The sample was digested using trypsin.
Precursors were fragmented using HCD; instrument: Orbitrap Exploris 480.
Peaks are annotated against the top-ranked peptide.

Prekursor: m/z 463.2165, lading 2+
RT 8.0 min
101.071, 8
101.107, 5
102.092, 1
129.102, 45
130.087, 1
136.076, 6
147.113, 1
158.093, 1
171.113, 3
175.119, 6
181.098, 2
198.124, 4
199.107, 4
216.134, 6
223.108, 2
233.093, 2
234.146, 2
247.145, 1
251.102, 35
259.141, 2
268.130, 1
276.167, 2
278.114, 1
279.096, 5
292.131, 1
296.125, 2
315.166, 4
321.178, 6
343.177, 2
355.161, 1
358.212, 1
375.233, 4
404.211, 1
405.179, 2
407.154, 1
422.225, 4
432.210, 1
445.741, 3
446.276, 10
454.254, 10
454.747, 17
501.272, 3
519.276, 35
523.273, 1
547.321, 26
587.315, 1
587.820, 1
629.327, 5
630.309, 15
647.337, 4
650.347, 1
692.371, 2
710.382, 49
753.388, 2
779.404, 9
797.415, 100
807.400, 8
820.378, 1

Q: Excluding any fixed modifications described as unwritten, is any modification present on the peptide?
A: The answer is no.

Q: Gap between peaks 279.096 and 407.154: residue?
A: For a gap of 128.058, the match is glutamine (Q), with residue mass 128.059.

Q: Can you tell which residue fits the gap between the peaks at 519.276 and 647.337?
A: The two peaks differ by 128.061; this matches glutamine (Q), residue mass 128.059.

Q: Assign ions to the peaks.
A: 101.071 (imm. Q), 101.107 (imm. K), 129.102 (y(1)-H2O), 130.087 (y(1)-NH3), 136.076 (imm. Y), 147.113 (y(1)), 216.134 (y(2)-H2O), 234.146 (y(2)), 251.102 (a(2)), 279.096 (b(2)), 315.166 (y(6)-H2O++), 321.178 (y(3)), 404.211 (y(4)-H2O), 407.154 (b(3)), 422.225 (y(4)), 501.272 (y(5)-H2O), 519.276 (y(5)), 629.327 (y(6)-H2O), 630.309 (y(6)-NH3), 647.337 (y(6))

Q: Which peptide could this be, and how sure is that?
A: DYQPTSSK, 99%
Likely co-fragmented peptide: KSYTAVTR (2+, m/z 463.26): 175.119 (y(1)), 276.167 (y(2)), 375.233 (y(3)), 446.276 (y(4)), 547.321 (y(5)), 650.347 (b(6)), 710.382 (y(6)), 797.415 (y(7))